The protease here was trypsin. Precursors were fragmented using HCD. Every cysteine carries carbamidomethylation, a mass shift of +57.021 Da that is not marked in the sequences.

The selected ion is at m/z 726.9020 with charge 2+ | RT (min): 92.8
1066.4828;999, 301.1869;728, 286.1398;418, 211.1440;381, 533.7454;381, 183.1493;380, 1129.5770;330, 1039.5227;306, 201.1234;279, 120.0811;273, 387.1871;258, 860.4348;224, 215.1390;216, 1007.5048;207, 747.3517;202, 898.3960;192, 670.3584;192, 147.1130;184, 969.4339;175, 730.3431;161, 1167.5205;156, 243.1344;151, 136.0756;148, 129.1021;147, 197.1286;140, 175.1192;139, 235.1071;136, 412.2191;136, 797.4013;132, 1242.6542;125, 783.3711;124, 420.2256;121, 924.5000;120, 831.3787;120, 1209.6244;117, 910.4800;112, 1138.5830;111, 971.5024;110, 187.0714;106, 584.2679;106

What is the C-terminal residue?
Lysine, symbol K.

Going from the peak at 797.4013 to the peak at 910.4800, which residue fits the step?
Observed difference: 113.0787. Matching residue: leucine or isoleucine (L/I). Residue mass: 113.0841.

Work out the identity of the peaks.
y1-18 129.1021
y1 147.1130
a2 183.1493
b2 211.1440
y3 301.1869
y4-18 412.2191
y13^2+ 670.3584
b8 797.4013
b9 910.4800
y9 971.5024
y11 1129.5770
y12 1242.6542

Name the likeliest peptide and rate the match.
LPLSAEADIIEPGK
Confidence: secure, 99%
Lower-ranked matches: none close